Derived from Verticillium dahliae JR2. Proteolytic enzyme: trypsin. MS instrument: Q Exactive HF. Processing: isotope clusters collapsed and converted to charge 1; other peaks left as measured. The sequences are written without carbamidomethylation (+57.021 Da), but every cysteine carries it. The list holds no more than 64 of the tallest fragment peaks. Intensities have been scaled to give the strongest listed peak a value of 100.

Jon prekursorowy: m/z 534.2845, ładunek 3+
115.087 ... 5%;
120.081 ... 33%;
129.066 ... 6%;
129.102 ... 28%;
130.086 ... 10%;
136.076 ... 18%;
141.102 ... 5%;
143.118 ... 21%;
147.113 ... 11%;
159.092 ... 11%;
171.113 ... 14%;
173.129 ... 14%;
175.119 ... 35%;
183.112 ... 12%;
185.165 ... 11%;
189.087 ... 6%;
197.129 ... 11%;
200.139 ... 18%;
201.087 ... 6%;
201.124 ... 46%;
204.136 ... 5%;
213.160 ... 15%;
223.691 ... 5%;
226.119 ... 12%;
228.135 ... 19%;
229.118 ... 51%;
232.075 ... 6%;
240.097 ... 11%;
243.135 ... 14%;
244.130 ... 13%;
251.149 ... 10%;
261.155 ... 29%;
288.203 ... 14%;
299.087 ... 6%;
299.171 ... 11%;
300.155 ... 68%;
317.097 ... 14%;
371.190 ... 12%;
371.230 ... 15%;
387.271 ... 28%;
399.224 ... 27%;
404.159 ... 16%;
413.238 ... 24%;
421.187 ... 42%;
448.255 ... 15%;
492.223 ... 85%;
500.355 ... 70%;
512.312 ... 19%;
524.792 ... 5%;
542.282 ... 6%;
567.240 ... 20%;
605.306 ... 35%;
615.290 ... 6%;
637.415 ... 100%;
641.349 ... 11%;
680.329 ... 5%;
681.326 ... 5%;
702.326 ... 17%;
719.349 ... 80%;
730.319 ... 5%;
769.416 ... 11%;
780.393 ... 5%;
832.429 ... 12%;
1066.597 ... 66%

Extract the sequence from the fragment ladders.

The neutral mass is 1599.832 Da for the 3+ precursor at m/z 534.2845.

Reading from the C-terminal end, the y series starts at water plus a proton (19.018):
y1 147.113: +128.095 = K
y2 261.155: +114.042 = N
y3 421.187: +160.032 = C(+57.02)
y4 492.223: +71.036 = A
y5 605.306: +113.083 = L/I
y6 719.349: +114.043 = N
y7 832.429: +113.080 = L/I
Remainder from the last y ion to MH+: 768.41 = an unresolved gap

b series, N-terminal end first, starting from the mass of a proton (1.007):
b2 229.118: +228.111 = a gap that could be D + L/I, or E + V, or M + P
b3 300.155: +71.037 = A
b4 399.224: +99.069 = V
b5 512.312: +113.088 = L/I
b6 641.349: +129.037 = E
b7 769.416: +128.067 = Q

Together the steps give [gap 228.111]AVLEQLNLACNK, with each open stretch written as its mass. L = Leu or Ile.

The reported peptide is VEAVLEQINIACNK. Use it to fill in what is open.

- VE: calculated 228.111, observed 228.111
Peptide mass: 1599.829 Da (calculated).

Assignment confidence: secure
Peaks accounted for:
147.11,y1
261.16,y2
421.19,y3
492.22,y4
605.31,y5
719.35,y6
832.43,y7
229.12,b2
300.16,b3
399.22,b4
512.31,b5
641.35,b6
769.42,b7
129.10,y1-H2O
130.09,y1-NH3
244.13,y2-NH3
404.16,y3-NH3
702.33,y6-NH3
201.12,a2
371.23,a4
143.12,AV-CO internal
171.11,AV internal
185.17,VL-CO internal
200.14,IN-CO internal
201.09,EA internal
213.16,VL internal
228.14,IN internal
232.08,AC internal
243.14,LE internal
299.17,NIA internal
371.19,LEQ internal
413.24,EAVL internal